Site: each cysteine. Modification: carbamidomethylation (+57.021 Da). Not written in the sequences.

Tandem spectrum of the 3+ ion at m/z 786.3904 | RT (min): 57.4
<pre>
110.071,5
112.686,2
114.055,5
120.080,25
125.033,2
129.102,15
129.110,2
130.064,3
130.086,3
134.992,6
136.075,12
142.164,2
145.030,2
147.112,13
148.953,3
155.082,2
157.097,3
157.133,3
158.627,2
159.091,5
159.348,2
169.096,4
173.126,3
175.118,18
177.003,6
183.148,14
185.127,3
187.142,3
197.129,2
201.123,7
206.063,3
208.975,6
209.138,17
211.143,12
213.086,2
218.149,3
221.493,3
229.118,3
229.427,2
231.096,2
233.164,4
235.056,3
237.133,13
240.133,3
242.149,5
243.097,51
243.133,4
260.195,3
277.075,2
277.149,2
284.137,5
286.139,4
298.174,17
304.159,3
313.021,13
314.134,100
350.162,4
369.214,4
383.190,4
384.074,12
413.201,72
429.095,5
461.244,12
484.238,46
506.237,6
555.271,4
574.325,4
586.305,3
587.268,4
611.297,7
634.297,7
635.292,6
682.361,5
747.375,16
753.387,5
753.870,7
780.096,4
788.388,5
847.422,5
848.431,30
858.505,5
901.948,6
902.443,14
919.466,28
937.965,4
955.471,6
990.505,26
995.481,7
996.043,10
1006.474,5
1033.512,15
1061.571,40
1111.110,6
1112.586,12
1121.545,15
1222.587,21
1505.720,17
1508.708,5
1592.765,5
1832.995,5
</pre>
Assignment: [+42.0106]-AEAVAAPISPWTMAATIQAMER - secure, 99%
Elemental formula: C103H165N27O32S2
Theoretical neutral mass: 2356.1555 Da
Precursor error: -2.6 ppm
Backbone bonds with an ion: 18 of 21
Protein: Zinc finger protein 746 (ZNF746, Q6NUN9)
Position in protein: 2-23
Order taken from the database: P7-I8, P10-W11, A19-M20
Assigned peaks:
  114.055 b1
  159.091 Imm-W
  169.096 int. AP
  173.126 int. IS-CO
  175.118 y1
  183.148 int. PI-CO
  201.123 int. IS
  211.143 int. PI
  240.133 int. AAP
  242.149 int. IQ
  243.097 b2
  284.137 int. PW
  286.139 a3
  298.174 int. PIS
  304.159 y2
  314.134 b3
  369.214 int. APIS
  413.201 b4
  484.238 b5
  506.237 y4
  555.271 b6
  634.297 y5
  747.375 y6
  848.431 y7
  901.948 y16(2+)
  902.443 y8-NH3
  919.466 y8
  990.505 y9
  1121.545 y10
  1222.587 y11
  1505.720 y13
  1592.765 y14

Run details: The sample was obtained from Homo sapiens. Enzymatic digestion was performed using trypsin. Fragmented by HCD.